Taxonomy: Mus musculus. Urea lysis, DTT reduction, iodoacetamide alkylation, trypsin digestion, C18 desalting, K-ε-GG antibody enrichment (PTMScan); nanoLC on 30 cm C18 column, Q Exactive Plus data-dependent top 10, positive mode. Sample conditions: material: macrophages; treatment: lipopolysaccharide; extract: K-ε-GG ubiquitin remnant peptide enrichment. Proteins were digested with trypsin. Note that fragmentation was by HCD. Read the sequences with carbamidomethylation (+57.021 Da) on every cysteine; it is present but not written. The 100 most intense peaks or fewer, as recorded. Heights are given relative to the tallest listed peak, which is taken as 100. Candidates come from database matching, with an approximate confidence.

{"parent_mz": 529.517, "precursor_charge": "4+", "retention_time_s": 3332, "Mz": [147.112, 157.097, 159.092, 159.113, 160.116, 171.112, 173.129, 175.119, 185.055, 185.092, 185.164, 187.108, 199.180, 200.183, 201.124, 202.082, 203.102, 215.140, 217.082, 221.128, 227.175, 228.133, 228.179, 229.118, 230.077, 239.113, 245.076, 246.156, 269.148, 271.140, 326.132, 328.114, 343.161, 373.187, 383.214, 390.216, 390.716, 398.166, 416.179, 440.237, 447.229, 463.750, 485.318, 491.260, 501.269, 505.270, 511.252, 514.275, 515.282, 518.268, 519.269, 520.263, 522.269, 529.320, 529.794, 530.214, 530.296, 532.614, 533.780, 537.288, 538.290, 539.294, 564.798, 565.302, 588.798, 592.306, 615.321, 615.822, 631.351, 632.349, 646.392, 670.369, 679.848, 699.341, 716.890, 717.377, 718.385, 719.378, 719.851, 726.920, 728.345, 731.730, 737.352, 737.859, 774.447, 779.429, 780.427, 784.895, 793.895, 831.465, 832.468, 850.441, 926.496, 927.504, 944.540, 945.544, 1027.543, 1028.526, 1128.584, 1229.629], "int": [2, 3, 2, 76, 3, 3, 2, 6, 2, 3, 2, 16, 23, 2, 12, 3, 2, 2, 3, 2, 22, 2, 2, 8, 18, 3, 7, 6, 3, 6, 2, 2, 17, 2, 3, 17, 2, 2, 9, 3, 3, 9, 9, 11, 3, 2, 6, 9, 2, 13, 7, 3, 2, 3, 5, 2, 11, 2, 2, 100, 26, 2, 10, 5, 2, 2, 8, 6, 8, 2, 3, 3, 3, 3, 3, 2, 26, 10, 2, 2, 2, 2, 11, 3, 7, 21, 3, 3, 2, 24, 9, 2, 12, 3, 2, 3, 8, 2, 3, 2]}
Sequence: SVNDLLDETTTFK(+114.04)PGHAR (99%)
Elemental formula: C90H143N27O32 | Theoretical neutral mass: 2114.0392 Da | Cleavages seen: 15 of 17 | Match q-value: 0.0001 | Protein match: Pleckstrin homology domain-containing family M member 3 (Plekhm3, Q8BM47) | Precursor neutral mass: 2114.039 Da | Residues whose order the peaks leave open: S1-V2, N3-D4
What each peak is: 537.288: y5, 159.113: a2, 538.290: y5 iso1, 779.429: y6, 230.077: internal ND, 343.161: internal NDL, 390.216: y6(2+), 187.108: b2, 926.496: y7, 201.124: internal DL-CO, 491.260: internal TFK(+114.04), 737.352: y12(2+), 564.798: y9(2+), 416.179: b4, 463.750: y7(2+), 514.275: y8(2+), 1027.543: y8, 615.321: y10(2+), 229.118: internal DL, 245.076: internal DE, 615.822: y10(2+) iso1, 175.119: y1, 511.252: b5-H2O, 246.156: y2, 565.302: y9(2+) iso1, 1128.584: y9, 202.082: internal ND-CO, 780.427: y6 iso1, 927.504: y7 iso1, 440.237: y4, 784.895: y13-H2O(2+), 160.116: a2 iso1, 737.859: y12(2+) iso1, 520.263: y5-NH3, 185.092: internal TT-H2O, 383.214: y3, 269.148: y5(2+), 679.848: y11(2+), 217.082: internal DE-CO, 592.306: internal TTFK(+114.04), 850.441: y14(2+), 505.270: y8-H2O(2+), 728.345: y12-H2O(2+), 1229.629: y10, 203.102: internal TT, 398.166: b4-H2O, 793.895: y13(2+), 539.294: y5 iso2, 390.716: y6(2+) iso1
Further peaks fit a co-eluting peptide: ILISLATGNR/2 at m/z 529.32, with 227.175: b2, 447.229: y4, 518.268: y5, 631.351: y6, 718.385: y7, 831.465: y8